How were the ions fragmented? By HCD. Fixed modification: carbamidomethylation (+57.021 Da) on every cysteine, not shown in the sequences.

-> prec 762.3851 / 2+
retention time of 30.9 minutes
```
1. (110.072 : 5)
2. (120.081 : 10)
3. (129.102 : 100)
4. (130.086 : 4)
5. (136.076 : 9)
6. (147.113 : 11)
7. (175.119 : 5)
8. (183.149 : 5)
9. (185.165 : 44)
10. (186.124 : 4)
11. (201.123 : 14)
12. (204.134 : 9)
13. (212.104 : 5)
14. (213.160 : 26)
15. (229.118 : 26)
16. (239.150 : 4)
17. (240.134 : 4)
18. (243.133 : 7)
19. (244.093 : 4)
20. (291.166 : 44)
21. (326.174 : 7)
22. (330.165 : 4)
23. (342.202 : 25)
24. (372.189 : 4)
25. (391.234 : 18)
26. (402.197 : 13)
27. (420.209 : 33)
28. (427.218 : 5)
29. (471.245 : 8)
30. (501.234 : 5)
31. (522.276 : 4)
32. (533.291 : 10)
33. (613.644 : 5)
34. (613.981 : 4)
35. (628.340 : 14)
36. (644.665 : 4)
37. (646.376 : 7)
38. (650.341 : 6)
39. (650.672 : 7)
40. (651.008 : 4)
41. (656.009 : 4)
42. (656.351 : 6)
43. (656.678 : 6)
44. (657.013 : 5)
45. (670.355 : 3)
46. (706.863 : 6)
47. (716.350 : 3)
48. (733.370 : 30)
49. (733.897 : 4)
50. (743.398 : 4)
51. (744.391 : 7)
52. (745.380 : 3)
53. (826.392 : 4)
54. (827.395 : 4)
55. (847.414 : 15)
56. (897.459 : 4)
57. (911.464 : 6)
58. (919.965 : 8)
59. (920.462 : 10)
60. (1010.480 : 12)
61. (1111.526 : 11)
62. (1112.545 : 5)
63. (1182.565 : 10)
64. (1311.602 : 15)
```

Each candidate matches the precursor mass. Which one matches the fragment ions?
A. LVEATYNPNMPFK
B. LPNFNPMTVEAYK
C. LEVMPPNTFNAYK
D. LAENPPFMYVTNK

Candidate A. Matched b and y ions by option: 11 for A, 1 for B, 5 for C and 1 for D.

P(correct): 99%
Peak identities: {"129.102": "y1-H2O", "185.165": "a2", "733.370": "y6", "213.160": "b2", "342.202": "b3", "391.234": "y3", "1311.602": "y11", "847.414": "y7", "1010.480": "y8", "1111.526": "y9", "147.113": "y1", "1182.565": "y10", "120.081": "Imm-F", "136.076": "Imm-Y", "130.086": "y1-NH3", "522.276": "y4", "716.350": "y6-NH3"}